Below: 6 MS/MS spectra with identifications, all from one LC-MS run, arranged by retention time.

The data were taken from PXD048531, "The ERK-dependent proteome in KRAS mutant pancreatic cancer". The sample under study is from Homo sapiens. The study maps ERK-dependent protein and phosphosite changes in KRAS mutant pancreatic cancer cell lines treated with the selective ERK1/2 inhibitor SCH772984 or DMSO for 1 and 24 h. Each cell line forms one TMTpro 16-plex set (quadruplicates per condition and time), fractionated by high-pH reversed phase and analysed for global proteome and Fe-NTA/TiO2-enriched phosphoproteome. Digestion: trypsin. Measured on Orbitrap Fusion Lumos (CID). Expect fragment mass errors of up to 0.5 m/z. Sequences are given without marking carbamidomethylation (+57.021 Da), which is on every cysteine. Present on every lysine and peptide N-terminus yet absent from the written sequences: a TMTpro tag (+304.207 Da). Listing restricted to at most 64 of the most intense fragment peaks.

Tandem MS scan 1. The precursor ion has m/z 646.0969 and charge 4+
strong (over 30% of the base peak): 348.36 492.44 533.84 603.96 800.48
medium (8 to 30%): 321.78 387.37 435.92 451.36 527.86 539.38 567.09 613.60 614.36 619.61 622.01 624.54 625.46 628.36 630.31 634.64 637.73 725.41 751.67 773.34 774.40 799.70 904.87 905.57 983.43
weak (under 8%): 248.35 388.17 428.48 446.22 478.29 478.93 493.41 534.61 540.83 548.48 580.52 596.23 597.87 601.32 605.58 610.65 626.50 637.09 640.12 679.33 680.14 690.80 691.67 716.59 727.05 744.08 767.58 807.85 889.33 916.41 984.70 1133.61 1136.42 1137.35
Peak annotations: y16+++ = 533.84; b6++ = 492.44; y18+++ = 603.96; b4 = 773.34; y18++ = 904.87; b4++ = 387.37; b3++ = 321.78; b6 = 983.43; b4 13C = 774.40; y15++ = 751.67; y11++ = 567.09; b5++ = 435.92; b11++ = 725.41; b7++ = 540.83
Proposed peptide: LSHMPLPPASNPPGTVHSAPNR [90%]
Formula: C107[13C]7H182N32[15N]2O32S
Intensity explained: 40%
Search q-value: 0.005
Neutral mass: 2580.358 Da

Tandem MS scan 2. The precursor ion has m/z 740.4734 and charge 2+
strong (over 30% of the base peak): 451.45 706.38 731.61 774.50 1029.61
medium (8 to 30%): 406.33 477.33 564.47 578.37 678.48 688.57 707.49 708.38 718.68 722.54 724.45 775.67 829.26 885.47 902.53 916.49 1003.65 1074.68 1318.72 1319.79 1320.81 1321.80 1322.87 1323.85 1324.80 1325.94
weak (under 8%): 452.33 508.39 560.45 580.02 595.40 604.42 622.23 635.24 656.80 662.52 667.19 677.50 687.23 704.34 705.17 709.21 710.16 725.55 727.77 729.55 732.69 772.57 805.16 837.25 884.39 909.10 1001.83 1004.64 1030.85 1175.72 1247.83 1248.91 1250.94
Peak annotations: y4 = 774.50; prec-H2O++ = 731.61; b4 = 706.38; y1 = 451.45; b7 = 1029.61; b6 = 916.49; y2 = 564.47; y6 = 1003.65; b3 = 578.37; y7 = 1074.68; b2 = 477.33; b1 = 406.33; y4 13C = 775.67; b4 13C = 707.49; y5 = 902.53; y3 = 677.50; y1 13C = 452.33; y6 13C = 1004.64; b3-H2O = 560.45
Proposed peptide: TATQPLLK [99%]
Formula: C55[13C]14H120N12[15N]4O18
Intensity explained: 57%
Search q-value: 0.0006
Neutral mass: 1478.932 Da

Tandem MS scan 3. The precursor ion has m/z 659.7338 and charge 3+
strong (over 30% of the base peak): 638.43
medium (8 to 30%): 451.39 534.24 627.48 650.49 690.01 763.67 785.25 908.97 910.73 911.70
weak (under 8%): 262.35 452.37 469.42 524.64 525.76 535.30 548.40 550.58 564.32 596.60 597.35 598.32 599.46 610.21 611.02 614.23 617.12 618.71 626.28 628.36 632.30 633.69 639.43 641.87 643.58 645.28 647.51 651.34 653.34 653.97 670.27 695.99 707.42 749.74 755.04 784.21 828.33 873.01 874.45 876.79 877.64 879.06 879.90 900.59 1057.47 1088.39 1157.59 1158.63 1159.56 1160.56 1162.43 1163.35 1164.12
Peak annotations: y1 = 451.39; b5++ = 599.46; b7++ = 707.42; y1 13C = 452.37; y2 = 564.32
Proposed peptide: KAEIM(ox)ESIK [90%]
Formula: C69[13C]21H156N14[15N]6O25S
Intensity explained: 8%
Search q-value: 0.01
Neutral mass: 1976.180 Da

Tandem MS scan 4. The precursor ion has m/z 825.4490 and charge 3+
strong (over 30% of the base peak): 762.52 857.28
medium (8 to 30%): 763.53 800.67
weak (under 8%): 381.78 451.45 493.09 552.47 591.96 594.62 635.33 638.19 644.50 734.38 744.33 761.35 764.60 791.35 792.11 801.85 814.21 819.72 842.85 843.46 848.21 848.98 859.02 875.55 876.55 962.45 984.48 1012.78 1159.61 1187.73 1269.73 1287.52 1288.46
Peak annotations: b13++ = 857.28; y4 = 762.52; b12++ = 800.67; y4 13C = 763.53; b9++ = 644.50; b13-H2O++ = 848.21; b12-H2O++ = 791.35; y8 = 1187.73
Proposed peptide: QEGHLDSESPTNIPLTK [90%]
Formula: C95[13C]14H178N24[15N]4O36
Intensity explained: 82%
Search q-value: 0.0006
Neutral mass: 2473.325 Da

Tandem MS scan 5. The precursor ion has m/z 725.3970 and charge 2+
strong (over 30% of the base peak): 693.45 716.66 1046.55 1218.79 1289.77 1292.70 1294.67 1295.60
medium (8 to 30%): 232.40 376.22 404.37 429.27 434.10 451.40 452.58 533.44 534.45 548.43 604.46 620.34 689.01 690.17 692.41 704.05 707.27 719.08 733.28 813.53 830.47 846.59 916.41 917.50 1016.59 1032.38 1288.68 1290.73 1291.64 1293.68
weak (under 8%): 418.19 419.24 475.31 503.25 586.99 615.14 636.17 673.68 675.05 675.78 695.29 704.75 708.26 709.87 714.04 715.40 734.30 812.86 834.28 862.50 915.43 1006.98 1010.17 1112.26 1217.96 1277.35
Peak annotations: prec-H2O++ = 716.66; b9 = 1218.79; y10 = 1046.55; b5 = 830.47; b1 = 404.37; y2 = 232.40; b3 = 604.46; b7 = 1016.59; y8 = 846.59; y4 = 434.10; y7 = 733.28; a1 = 376.22; y6 = 620.34; y7-H2O = 715.40; b2 = 475.31
Proposed peptide: VAELLGESDGR [99%]
Formula: C55[13C]7H105N15[15N]2O22
Intensity explained: 35%
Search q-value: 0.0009
Neutral mass: 1448.779 Da

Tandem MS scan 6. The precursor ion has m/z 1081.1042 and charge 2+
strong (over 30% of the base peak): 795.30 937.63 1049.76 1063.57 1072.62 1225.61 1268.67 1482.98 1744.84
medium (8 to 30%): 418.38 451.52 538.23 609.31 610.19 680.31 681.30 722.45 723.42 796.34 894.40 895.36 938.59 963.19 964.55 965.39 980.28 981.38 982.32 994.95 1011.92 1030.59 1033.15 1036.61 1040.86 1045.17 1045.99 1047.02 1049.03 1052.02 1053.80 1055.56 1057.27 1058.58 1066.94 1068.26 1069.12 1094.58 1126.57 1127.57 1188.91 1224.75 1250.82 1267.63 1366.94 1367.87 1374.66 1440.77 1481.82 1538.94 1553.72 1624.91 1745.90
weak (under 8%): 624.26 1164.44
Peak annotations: y6 = 937.63; b4 = 795.30; y1 = 451.52; y11 13C = 1367.87; y3 = 609.31; y11 = 1366.94; y6 13C = 938.59; b9 = 1224.75; y4 = 722.45; y12 = 1481.82; b1 = 418.38; y2 = 538.23; y10 = 1267.63; b5 = 894.40; b3 = 680.31; b6 = 981.38; y10-NH3 = 1250.82; y3 13C = 610.19; y7 = 1036.61; y4 13C = 723.42
Proposed peptide: IFDDVSSGVSQLASK [99%]
Formula: C83[13C]14H159N19[15N]4O31
Intensity explained: 31%
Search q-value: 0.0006
Neutral mass: 2160.194 Da